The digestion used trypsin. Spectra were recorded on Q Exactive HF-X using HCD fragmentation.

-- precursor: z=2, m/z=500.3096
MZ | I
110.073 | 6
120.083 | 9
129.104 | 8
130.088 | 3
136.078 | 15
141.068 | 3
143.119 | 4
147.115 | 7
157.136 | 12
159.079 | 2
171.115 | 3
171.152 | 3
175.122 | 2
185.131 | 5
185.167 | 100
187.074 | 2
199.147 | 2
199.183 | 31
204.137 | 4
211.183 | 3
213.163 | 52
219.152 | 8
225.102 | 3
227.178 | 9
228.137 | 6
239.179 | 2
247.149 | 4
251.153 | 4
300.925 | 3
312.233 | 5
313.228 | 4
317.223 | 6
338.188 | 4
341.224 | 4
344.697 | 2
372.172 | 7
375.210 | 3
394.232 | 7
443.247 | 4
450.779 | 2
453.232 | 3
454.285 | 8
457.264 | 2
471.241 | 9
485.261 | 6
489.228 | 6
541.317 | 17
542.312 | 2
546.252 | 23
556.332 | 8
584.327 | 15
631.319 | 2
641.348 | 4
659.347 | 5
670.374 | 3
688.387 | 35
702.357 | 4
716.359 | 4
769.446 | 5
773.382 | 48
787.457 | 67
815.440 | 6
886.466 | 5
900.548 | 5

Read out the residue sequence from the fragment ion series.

The precursor at m/z 500.3096, charge 2+, has a neutral mass of 998.605 Da.

Stepping through the y ions from the C-terminus, beginning from water plus a proton (19.018):
y1 147.115: +128.097 = K
y2 204.137: +57.022 = G
y3 317.223: +113.086 = L/I
y4 454.285: +137.062 = H
y5 541.317: +87.032 = S
y6 688.387: +147.070 = F
y7 787.457: +99.070 = V
y8 900.548: +113.091 = L/I
MH+ minus the last y ion: 99.06 = V

b ions read from the N-terminal end; the starting point is a proton (1.007):
b2 213.163: +212.156 = a gap that may be L/I + V (this step gives no order)
b3 312.233: +99.070 = V

Match = VIVFSHLGK, mass (calc.) = 998.591 Da. Caveat: nothing in these steps tells L from I.

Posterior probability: 0.99
Fragment matches: y1 147.115 | y2 204.137 | y3 317.223 | y4 454.285 | y5 541.317 | y6 688.387 | y6++ 344.697 | y7 787.457 | y7++ 394.232 | y8 900.548 | y8++ 450.779 | b2 213.163 | b3 312.233 | y1-H2O 129.104 | y1-NH3 130.088 | y6-H2O 670.374 | y7-H2O 769.446 | a2 185.167 | internal LG-CO 143.119 | internal LG 171.115 | internal VF-CO 219.152 | internal SH 225.102 | internal VF 247.149 | internal HL 251.153 | internal SHL 338.188 | internal FSH 372.172 | internal VFSH 471.241 | internal FSHL 485.261 | imm H 110.073 | imm F 120.083
Probably co-isolated: LLGGIGPC(cam)GR/2 at m/z 500.28, with y1 175.122 | b2 227.178 | b4 341.224 | y4 489.228 | y5 546.252 | y7 716.359 | y8 773.382 | y9 886.466